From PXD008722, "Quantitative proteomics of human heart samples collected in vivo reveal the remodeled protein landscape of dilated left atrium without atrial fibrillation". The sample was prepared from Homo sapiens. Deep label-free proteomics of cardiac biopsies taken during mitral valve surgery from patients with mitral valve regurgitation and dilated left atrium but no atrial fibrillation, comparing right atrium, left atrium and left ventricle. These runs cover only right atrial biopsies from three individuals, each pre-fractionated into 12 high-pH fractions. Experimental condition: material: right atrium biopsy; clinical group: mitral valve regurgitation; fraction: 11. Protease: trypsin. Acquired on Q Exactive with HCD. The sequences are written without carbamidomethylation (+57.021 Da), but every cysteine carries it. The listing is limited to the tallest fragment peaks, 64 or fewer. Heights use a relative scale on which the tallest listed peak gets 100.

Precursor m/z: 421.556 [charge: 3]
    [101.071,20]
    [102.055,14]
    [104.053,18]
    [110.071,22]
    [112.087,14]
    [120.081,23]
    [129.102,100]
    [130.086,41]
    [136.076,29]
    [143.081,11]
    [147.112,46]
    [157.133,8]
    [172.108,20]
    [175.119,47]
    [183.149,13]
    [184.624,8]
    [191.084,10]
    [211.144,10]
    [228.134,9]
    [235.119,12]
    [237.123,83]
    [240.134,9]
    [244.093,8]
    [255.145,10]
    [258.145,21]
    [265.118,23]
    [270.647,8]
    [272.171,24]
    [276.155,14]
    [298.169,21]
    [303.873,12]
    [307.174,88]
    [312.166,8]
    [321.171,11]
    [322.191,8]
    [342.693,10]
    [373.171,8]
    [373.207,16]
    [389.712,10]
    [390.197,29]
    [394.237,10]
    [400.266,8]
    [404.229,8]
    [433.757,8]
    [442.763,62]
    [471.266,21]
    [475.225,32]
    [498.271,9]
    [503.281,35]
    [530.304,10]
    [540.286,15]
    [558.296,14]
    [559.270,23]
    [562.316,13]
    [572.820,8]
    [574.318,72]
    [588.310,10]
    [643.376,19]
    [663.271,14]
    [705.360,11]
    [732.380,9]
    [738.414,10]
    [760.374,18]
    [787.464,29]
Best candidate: RKGESMALNEK
Estimated probability: 99%
Not ruled out: nothing close
Calculated monoisotopic mass: 1261.6449 Da
Share of listed intensity explained: 38%
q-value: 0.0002
Protein's organism: Homo sapiens
Neutral mass: 1261.646 Da
Peak assignments: 102.06 -> immonium E | 104.05 -> immonium M | 112.09 -> immonium R-NH3 | 129.10 -> y1-H2O | 130.09 -> y1-NH3 | 147.11 -> y1 | 258.15 -> y2-H2O | 270.65 -> b5-H2O²⁺ | 276.16 -> y2 | 373.17 -> y3-NH3 | 390.20 -> y3 | 471.27 -> b4 | 503.28 -> y4 | 530.30 -> a5 | 540.29 -> b5-H2O | 558.30 -> b5 | 574.32 -> y5 | 705.36 -> y6 | 732.38 -> a7 | 760.37 -> b7